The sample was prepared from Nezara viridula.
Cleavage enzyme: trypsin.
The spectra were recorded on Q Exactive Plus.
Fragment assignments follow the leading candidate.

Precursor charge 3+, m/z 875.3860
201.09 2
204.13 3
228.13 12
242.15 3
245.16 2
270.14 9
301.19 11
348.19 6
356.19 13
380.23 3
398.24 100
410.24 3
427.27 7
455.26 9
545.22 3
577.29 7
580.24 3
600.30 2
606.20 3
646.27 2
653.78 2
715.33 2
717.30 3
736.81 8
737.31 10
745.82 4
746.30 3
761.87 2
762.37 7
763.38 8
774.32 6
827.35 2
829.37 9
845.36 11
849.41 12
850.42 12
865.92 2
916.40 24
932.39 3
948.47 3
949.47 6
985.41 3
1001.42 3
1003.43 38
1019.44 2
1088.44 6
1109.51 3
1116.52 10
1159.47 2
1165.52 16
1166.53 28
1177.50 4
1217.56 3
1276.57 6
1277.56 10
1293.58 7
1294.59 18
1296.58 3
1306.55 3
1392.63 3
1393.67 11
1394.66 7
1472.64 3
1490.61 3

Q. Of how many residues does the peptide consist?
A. It contains 27 residues.

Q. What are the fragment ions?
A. 204.13 y2 | 301.19 y3 | 398.24 y4 | 600.30 y6 | 715.33 y7 | 829.37 y8 | 916.40 y9 | 1003.43 y10 | 1116.52 y11 | 1217.56 y12 | 646.27 b7 | 774.32 b8 | 845.36 b9 | 932.39 b10 | 1019.44 b11 | 1177.50 b13 | 1306.55 b14 | 380.23 y4-H2O | 985.41 y10-H2O | 827.35 b9-H2O | 1001.42 b11-H2O | 1088.44 b12-H2O | 1159.47 b13-H2O | 1490.61 b16-H2O | 201.09 internal AE

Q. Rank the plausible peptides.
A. {"VSSEGGEQASSSAETTLSSNDSDPPGK": "near certain, 99%"}

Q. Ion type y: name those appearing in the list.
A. y2, y3, y4, y6, y7, y8, y9, y10, y11 and y12.

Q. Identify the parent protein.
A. PHD-type domain-containing protein (NEZAVI_LOCUS13360, A0A9P0MVH7), residues 464 to 490.

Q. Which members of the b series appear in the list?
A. b7, b8, b9, b10, b11, b13 and b14.

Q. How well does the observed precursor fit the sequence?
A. m/z (calc) = 875.3862; error = -0.3 ppm.